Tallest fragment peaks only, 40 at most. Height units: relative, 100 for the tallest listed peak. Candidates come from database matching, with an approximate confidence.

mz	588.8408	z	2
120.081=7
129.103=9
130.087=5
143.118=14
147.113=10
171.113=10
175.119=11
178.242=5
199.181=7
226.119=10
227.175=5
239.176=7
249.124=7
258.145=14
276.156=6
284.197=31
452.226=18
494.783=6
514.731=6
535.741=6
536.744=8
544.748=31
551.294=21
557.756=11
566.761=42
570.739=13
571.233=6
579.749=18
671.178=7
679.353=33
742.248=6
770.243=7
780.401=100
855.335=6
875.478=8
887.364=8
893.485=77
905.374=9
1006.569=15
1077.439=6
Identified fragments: 175.119 -> y1 +R | 452.226 -> y3 +YN | 551.294 -> y4 +V | 679.353 -> y5 +Q | 780.401 -> y6 +T | 893.485 -> y7 +L | 1006.569 -> y8 +I | 171.113 -> b2 +GL | 284.197 -> b3 +I | 875.478 -> y7-H2O | 494.783 -> y8-H2O++ | 143.118 -> a2 | 199.181 -> internal-LI-CO | 227.175 -> internal-LI
Best candidate: GLILTQVYNR, 0.99
Mods: none
Chemical formula: C53H89N15O15
Mass error: +0.7 ppm
Explained intensity: 57%
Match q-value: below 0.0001
Observed mass: 1175.667 Da
Residues whose order the peaks leave open: G1-L2, Y8-N9

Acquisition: The sample material stems from Moorella thermoacetica ATCC 39073. Sample conditions: strain: ATCC 39073. Proteolysis was carried out with trypsin. Instrument used: Orbitrap Fusion Lumos. Fragmentation used: HCD.